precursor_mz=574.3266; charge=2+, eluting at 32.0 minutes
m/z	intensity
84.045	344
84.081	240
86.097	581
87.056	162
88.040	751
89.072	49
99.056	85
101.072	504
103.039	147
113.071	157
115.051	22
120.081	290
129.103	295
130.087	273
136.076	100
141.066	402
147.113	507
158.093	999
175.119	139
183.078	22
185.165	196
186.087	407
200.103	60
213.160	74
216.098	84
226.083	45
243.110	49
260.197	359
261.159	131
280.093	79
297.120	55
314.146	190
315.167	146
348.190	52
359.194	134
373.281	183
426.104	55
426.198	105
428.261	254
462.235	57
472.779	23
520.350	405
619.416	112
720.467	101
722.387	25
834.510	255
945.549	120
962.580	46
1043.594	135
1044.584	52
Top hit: NAQNTVFLLK (0.99)
Chemical formula: C52H86N14O15 | Intensity explained: 69% | Source protein: Heat shock protein (LMXM_18_1370, E9ARS1) | Residues: 59-68 | Taxon: Leishmania mexicana | Order not fixed by the main ion series: N1-A2
Ions assigned: Imm-Q-NH3 at 84.045 | Imm-K-NH3 at 84.081 | Imm-L/I at 86.097 | a1 at 87.056 | Imm-Q at 101.072 | Imm-F at 120.081 | y1-H2O at 129.103 | y1-NH3 at 130.087 | y1 at 147.113 | a2 at 158.093 | b2 at 186.087 | internal-AQ at 200.103 | internal-NT at 216.098 | internal-QN at 243.110 | y2 at 260.197 | internal-FL at 261.159 | b3-NH3 at 297.120 | b3 at 314.146 | internal-NTV at 315.167 | internal-TVF at 348.190 | y3 at 373.281 | internal-NTVF at 462.235 | y8-H2O²⁺ at 472.779 | y4 at 520.350 | y5 at 619.416 | y6 at 720.467 | y7 at 834.510 | y8-NH3 at 945.549

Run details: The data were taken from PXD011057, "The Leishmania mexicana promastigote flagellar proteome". The biological material was derived from Leishmania mexicana MHOM/GT/2001/U1103. Calcium shock and shearing, sucrose gradient centrifugation, 1% octylglucoside soluble/insoluble split; SDS-PAGE lanes cut into eight gel slices, TCEP/iodoacetamide, PNGase F deglycosylation, trypsin digestion, C18 desalting; Ultimate 3000 RSLCnano coupled to Q Exactive Orbitrap. Sample details: run type: fraction series; time: promastigote stage; material: deflagellated cell bodies; extract: detergent-soluble (1% octylglucoside supernatant); fraction: gel slice 3. For digestion, trypsin was used. Acquisition was done on Q Exactive.